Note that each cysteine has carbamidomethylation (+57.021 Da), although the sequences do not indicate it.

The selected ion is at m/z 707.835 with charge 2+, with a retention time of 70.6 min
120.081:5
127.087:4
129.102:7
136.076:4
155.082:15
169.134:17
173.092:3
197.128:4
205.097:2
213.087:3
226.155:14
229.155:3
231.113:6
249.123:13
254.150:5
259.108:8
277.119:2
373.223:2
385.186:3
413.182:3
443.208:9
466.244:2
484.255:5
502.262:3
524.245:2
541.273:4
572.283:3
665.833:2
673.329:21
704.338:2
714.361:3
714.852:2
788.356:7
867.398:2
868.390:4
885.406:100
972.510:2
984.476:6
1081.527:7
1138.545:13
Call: EFGPVPDTARYY (0.99)
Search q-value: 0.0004
Protein's organism: Homo sapiens
Order not fixed by the main ion series: E1-F2, A9-Y12
Ions assigned:
120.081:5 imm. F
127.087:4 int(GP-CO)
129.102:7 unassigned
136.076:4 imm. Y
155.082:15 int(GP)
169.134:17 int(PV-CO)
173.092:3 int(TA)
197.128:4 int(PV)
205.097:2 int(FG)
213.087:3 int(PD)
226.155:14 unassigned
229.155:3 unassigned
231.113:6 unassigned
249.123:13 a2
254.150:5 int(GPV)
259.108:8 b2-H2O
277.119:2 b2
373.223:2 unassigned
385.186:3 unassigned
413.182:3 b4-H2O
443.208:9 y7++
466.244:2 unassigned
484.255:5 unassigned
502.262:3 unassigned
524.245:2 unassigned
541.273:4 y9++
572.283:3 y4
665.833:2 unassigned
673.329:21 y5
704.338:2 int(PDTARY)
714.361:3 unassigned
714.852:2 unassigned
788.356:7 y6
867.398:2 y7-H2O
868.390:4 y7-NH3
885.406:100 y7
972.510:2 unassigned
984.476:6 y8
1081.527:7 y9
1138.545:13 y10

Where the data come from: Sample species: Homo sapiens. Protein digestion was performed with chymotrypsin. Fragmentation: HCD; instrument: Orbitrap Eclipse.